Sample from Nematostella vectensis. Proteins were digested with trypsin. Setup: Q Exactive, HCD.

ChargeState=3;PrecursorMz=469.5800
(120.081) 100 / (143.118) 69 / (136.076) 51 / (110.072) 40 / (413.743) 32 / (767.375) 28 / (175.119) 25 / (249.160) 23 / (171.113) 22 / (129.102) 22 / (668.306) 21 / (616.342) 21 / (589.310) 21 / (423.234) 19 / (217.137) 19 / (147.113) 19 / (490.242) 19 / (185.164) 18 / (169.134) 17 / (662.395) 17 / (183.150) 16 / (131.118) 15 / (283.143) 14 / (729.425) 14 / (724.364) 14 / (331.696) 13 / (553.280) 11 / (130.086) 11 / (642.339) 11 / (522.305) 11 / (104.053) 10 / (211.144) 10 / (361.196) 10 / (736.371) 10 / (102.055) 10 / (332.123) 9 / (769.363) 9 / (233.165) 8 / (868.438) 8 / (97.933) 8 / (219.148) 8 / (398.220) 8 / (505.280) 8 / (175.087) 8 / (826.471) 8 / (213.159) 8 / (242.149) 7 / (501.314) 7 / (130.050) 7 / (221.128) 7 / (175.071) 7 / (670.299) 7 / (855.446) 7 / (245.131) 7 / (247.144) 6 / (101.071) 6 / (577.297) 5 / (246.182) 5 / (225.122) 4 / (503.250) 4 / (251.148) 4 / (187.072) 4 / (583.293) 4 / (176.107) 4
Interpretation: LQFYNVHLNMK
Chance of being right: 0.99
Also possible: none found
Calculated monoisotopic mass: 1405.7176 Da; Error: +0.4 ppm; Explained intensity: 31%; Cleavages seen: 5 of 10; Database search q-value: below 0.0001; Protein: WASH1 WAHD domain-containing protein (NEMVEDRAFT_v1g242858, A7S4U2); Residues: 130-140; Organism: Nematostella vectensis; Observed mass: 1405.718 Da
Fragment annotation:
mz,ion
120.081,immonium F
136.076,immonium Y
110.072,immonium H
129.102,y1-H2O
147.113,y1
130.086,y1-NH3
642.339,y5
104.053,immonium M
505.280,y4
242.149,b2
855.446,y7
101.071,immonium Q
225.122,b2-NH3
583.293,y9++